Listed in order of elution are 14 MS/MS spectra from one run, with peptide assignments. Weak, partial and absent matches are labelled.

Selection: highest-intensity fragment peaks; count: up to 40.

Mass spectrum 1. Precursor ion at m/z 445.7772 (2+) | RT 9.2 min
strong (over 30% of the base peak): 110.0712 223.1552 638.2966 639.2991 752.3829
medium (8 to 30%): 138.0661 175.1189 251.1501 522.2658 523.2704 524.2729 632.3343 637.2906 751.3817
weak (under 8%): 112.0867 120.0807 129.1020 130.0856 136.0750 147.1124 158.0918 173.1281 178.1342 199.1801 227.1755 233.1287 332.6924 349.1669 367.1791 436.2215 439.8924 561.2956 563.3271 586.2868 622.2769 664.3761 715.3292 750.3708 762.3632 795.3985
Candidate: LLTYKPR, probability 25%; else something unlisted, probability 75%
Neutral mass: 889.540 Da
What each peak is:
* 112.09 = immonium R-NH3
* 136.08 = immonium Y
* 158.09 = y(1)-NH3+
* 175.12 = y(1)+
* 199.18 = a(2)+
* 227.18 = b(2)+
* 332.69 = y(5)++
* 563.33 = y(4)+
* 664.38 = y(5)+

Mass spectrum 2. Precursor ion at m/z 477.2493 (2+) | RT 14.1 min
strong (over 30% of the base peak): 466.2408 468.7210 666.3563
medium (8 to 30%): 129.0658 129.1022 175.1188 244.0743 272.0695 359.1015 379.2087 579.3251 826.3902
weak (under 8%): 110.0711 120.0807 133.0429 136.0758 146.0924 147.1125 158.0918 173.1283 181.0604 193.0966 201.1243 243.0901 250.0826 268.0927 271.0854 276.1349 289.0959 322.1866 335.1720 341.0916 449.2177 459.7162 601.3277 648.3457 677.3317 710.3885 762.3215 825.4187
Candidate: unassigned
Neutral mass: 952.484 Da
Some peaks fit a peptide that may have been co-isolated: QC[Carbamidomethyl]SLSGFR (2+, m/z 477.73): y(1)+ 175.12, b(2)+ 289.10, y(2)+ 322.19, y(3)+ 379.21, y(4)+ 466.24, y(5)+ 579.33, y(6)+ 666.36, y(7)+ 826.39

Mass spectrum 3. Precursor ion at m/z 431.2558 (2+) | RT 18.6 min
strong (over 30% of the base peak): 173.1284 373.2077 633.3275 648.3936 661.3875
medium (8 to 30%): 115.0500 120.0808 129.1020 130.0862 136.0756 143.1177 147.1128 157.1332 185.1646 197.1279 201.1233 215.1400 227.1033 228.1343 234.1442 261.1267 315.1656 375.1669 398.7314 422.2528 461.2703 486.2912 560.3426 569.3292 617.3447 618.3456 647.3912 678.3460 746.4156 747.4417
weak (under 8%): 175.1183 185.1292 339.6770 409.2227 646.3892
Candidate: SLTVNISK, probability 85%; else something unlisted, probability 15%
Neutral mass: 860.497 Da
What each peak is:
* 129.10 = y(1)-H2O+
* 130.09 = y(1)-NH3+
* 147.11 = y(1)+
* 173.13 = a(2)+
* 201.12 = b(2)+
* 234.14 = y(2)+
* 315.17 = internal TVN
* 422.25 = p-H2O++
* 461.27 = y(4)+
* 560.34 = y(5)+
* 661.39 = y(6)+
Likely also present: GGIM[Oxidation]LPEK (2+, m/z 430.73): b(2)+ 115.05, b(3)+ 228.13, y(3)+ 373.21, b(4)+ 375.17, y(4)+ 486.29, y(5)+ 633.33, y(6)+ 746.42

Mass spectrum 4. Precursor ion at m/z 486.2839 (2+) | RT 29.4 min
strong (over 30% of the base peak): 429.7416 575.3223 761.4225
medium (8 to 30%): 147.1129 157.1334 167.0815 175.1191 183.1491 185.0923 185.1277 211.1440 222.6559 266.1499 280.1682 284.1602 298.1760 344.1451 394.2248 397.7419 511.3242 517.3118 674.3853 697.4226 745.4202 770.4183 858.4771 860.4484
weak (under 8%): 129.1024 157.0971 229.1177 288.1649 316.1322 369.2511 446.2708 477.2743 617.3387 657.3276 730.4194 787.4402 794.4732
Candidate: LPSVPAM[Oxidation]LK, probability 90%
Neutral mass: 970.553 Da
What each peak is:
* 129.10 = y(1)-H2O+
* 147.11 = y(1)+
* 157.10 = internal PS-CO
* 167.08 = internal PS-H2O
* 183.15 = a(2)+
* 185.09 = internal PS
* 211.14 = b(2)+
* 266.15 = internal PSV-H2O
* 280.17 = b(3)-H2O+
* 284.16 = internal PSV
* 288.16 = y(5)++
* 298.18 = b(3)+
* 316.13 = internal PAM[Oxidation]
* 397.74 = y(8)-CH4SO++
* 429.74 = y(8)++
* 477.27 = p-H2O++
* 511.32 = y(5)-CH4SO+
* 575.32 = y(5)+
* 674.39 = y(6)+
* 697.42 = y(7)-CH4SO+
* 761.42 = y(7)+
* 794.47 = y(8)-CH4SO+
* 858.48 = y(8)+
Likely also present: LDDLASAIR (2+, m/z 487.27): y(1)+ 175.12, b(2)+ 229.12, b(3)+ 344.15, y(4)+ 446.27, y(5)+ 517.31, y(7)+ 745.42, y(8)+ 860.45

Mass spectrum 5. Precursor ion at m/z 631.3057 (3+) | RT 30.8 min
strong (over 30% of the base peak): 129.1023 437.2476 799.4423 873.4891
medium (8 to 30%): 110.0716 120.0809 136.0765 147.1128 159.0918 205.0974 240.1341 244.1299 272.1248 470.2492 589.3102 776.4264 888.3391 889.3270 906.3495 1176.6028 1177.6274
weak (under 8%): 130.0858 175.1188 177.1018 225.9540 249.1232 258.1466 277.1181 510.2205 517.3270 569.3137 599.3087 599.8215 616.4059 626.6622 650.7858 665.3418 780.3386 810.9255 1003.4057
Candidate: QHYM[Oxidation]ESNIPC[Carbamidomethyl]VLVASK, probability 90%
Neutral mass: 1890.895 Da
What each peak is:
* 110.07 = immonium H
* 129.10 = y(1)-H2O+
* 130.09 = y(1)-NH3+
* 136.08 = immonium Y
* 147.11 = y(1)+
* 240.13 = internal VAS-H2O
* 258.15 = internal VAS
* 437.25 = y(8)++
* 510.22 = b(8)++
* 517.33 = y(5)+
* 569.31 = internal PC[Carbamidomethyl]VLV
* 616.41 = y(6)+
* 776.43 = y(7)+
* 873.49 = y(8)+
* 888.34 = b(7)-H2O+
* 889.33 = b(7)-NH3+
* 906.35 = b(7)+

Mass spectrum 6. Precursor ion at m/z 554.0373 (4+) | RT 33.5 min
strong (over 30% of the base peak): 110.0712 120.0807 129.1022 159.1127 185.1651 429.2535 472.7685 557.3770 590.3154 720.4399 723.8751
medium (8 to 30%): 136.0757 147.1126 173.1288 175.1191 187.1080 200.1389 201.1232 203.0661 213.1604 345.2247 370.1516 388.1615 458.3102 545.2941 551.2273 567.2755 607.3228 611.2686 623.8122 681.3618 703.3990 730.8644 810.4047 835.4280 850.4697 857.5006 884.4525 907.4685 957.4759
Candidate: SVVC[Carbamidomethyl]SDVEQHVLVIEEDKK, probability 35%; else something unlisted, probability 65%
Neutral mass: 2212.120 Da
What each peak is:
* 110.07 = immonium H
* 129.10 = y(1)-H2O+
* 147.11 = y(1)+
* 159.11 = a(2)+
* 187.11 = b(2)+
* 884.45 = y(15)++

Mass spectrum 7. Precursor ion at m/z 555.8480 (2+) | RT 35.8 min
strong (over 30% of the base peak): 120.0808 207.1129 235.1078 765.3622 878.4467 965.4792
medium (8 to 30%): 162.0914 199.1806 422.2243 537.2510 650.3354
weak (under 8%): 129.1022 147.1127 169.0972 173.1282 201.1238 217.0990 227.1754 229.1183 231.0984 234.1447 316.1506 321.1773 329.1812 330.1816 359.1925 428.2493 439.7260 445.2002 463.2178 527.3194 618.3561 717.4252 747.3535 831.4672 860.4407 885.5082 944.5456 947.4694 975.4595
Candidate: unknown
Neutral mass: 1109.681 Da
Some peaks fit a peptide that may have been co-isolated: FSIDLDTSSK (2+, m/z 556.78): y(1)+ 147.11, y(2)+ 234.14, b(2)+ 235.11, y(3)+ 321.18, y(4)+ 422.22, b(4)+ 463.22, y(5)+ 537.25, y(6)+ 650.34, y(7)+ 765.36, y(8)+ 878.45, y(9)+ 965.48

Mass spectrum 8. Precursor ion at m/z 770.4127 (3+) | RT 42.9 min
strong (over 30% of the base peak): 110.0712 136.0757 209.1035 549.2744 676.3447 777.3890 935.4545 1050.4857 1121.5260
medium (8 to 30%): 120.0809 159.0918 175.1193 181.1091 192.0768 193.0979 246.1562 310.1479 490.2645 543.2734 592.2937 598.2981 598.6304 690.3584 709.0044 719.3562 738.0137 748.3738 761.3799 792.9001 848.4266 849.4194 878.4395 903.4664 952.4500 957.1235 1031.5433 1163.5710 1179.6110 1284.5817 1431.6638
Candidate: IAHLLPEEQVYLNQQSGTIR, probability 55%; else something unlisted, probability 45%
Neutral mass: 2308.216 Da
What each peak is:
* 110.07 = immonium H
* 136.08 = immonium Y
* 175.12 = y(1)+
* 903.47 = y(8)+
* 1031.54 = b(9)+
* 1179.61 = y(10)+
Likely also present: AHTTGETVVRPVMHEFYADSATWTVDR (4+, m/z 769.87): b(2)+ 209.10, y(4)+ 490.26, y(5)+ 676.34, y(6)+ 777.39, y(7)+ 848.43, y(8)+ 935.45, y(9)+ 1050.49, y(10)+ 1121.53, y(11)+ 1284.58

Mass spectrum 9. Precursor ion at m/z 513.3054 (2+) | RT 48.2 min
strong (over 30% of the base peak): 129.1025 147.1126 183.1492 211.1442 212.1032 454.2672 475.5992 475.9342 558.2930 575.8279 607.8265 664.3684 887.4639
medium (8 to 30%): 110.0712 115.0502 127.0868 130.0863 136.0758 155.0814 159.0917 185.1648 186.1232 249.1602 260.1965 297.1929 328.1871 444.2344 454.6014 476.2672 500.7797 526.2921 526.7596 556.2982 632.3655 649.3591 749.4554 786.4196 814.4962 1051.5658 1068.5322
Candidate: no peptide assigned
Neutral mass: 1024.596 Da

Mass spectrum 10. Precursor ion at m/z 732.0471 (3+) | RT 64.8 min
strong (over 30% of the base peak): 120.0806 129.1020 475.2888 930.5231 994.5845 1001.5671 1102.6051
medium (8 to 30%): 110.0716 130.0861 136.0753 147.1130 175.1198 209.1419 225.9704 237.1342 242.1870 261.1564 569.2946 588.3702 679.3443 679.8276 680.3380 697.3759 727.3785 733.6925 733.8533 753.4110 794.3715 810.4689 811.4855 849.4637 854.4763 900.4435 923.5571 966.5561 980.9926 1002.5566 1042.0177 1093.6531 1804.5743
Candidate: none found
Neutral mass: 2193.119 Da

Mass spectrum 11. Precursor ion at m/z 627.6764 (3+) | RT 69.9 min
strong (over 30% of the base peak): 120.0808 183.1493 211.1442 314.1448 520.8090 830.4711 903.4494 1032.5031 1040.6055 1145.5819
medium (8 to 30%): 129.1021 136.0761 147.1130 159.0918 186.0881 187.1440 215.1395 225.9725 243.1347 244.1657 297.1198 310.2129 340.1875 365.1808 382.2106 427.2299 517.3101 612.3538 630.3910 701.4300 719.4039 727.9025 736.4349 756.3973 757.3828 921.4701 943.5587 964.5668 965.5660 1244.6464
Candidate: no confident match
Neutral mass: 1880.007 Da
Some peaks fit a peptide that may have been co-isolated: LTPLEALLQTR (2+, m/z 627.88): b(2)+ 215.14, y(4)+ 517.31, y(5)+ 630.39, y(6)+ 701.43, y(7)+ 830.47, y(8)+ 943.56, y(9)+ 1040.61

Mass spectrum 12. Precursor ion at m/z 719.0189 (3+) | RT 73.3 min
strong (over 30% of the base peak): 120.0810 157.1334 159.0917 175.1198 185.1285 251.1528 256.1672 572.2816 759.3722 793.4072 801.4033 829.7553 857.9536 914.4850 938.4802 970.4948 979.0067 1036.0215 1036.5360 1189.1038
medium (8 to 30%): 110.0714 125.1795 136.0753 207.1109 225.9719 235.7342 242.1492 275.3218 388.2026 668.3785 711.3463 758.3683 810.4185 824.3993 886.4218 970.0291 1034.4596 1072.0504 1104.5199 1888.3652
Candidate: LHPDTFVQLAM[Oxidation]QWAYYR, probability 99%
Neutral mass: 2154.035 Da
What each peak is:
* 110.07 = immonium H
* 120.08 = immonium F
* 136.08 = immonium Y
* 159.09 = immonium W
* 175.12 = y(1)+
* 251.15 = b(2)+
* 572.28 = y(4)+
* 711.35 = b(6)+
* 758.37 = y(5)+
* 810.42 = b(7)+
* 886.42 = y(6)+
* 938.48 = b(8)+

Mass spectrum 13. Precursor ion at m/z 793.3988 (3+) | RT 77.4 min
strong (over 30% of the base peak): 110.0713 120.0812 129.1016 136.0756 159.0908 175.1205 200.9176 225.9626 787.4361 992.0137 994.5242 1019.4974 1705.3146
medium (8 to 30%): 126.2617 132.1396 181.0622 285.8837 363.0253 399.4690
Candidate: unknown
Neutral mass: 2377.175 Da

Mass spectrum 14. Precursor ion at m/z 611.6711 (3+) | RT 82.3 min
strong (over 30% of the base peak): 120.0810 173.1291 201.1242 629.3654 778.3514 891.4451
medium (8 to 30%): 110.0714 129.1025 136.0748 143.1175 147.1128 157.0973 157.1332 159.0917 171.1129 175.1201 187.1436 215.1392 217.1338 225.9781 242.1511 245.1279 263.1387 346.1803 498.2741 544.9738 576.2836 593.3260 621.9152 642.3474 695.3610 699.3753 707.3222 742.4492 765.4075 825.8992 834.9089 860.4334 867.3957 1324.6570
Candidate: LSPFTLGLLIAMYEHK, probability 90%
Neutral mass: 1831.991 Da
What each peak is:
* 110.07 = immonium H
* 120.08 = immonium F
* 129.10 = y(1)-H2O+
* 136.07 = immonium Y
* 143.12 = internal LG-CO
* 147.11 = y(1)+
* 171.11 = internal LG
* 173.13 = a(2)+
* 187.14 = internal TL-CO
* 201.12 = b(2)+
* 215.14 = internal TL
* 217.13 = internal PF-CO
* 245.13 = internal PF
* 346.18 = internal PFT
* 576.28 = y(4)+
* 629.37 = internal PFTLGL
* 707.32 = y(5)+
* 778.35 = y(6)+
* 891.45 = y(7)+

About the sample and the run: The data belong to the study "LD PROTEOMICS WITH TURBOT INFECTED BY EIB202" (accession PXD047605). Source species: Scophthalmus maximus. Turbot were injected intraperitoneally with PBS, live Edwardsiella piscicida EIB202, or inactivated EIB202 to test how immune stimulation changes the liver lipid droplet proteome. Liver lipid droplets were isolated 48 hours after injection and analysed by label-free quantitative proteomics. Sample conditions: material: liver lipid droplets; time: 48 hours post-injection; treatment: PBS injection (control). The digesting enzyme was trypsin. Setup: Q Exactive HF, HCD.